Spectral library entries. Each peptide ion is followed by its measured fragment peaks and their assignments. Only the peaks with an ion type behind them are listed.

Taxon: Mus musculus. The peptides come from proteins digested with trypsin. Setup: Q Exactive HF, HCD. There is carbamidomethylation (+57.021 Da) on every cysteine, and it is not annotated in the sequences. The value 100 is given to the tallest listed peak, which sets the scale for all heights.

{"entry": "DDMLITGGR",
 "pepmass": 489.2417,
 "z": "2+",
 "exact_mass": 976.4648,
 "Mz": [503.294,390.210,175.119,616.379,231.062,158.093,362.102,289.162,203.067,272.135,373.183,747.418,112.087,215.114,215.140],
 "y": [100,67,56,45,39,30,27,18,15,15,14,11,10,7,7],
 "ion": ["y5","y4","y1","y6","b2","y1-NH3","b3","y3","a2","y3-NH3","y4-NH3","y7","immonium R-NH3","y2-NH3","int. IT"]}
Probability: 0.99

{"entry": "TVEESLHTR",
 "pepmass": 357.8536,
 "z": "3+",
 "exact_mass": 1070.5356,
 "Mz": [173.129,175.119,183.113,110.072,201.124,413.226,613.343,276.167,526.310],
 "y": [100,62,61,44,43,39,32,24,14],
 "ion": ["a2","y1","b2-H2O","immonium H","b2","y3","y5","y2","y4"]}
Probability: 0.99

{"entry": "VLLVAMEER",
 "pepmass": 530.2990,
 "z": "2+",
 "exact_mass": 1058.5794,
 "Mz": [185.165,213.160,847.435,635.283,175.119,734.351,304.162,564.246,158.093,326.244,960.522,199.181,143.118,284.198,171.113,433.204,227.176,287.135],
 "y": [100,74,66,56,52,52,33,15,13,13,10,9,8,7,6,5,5,5],
 "ion": ["a2","b2","y7","y5","y1","y6","y2","y4","y1-NH3","b3","y8","int. LL-CO","int. VA-CO","int. LVA","int. VA","y3","int. LL","y2-NH3"]}
Probability: 0.99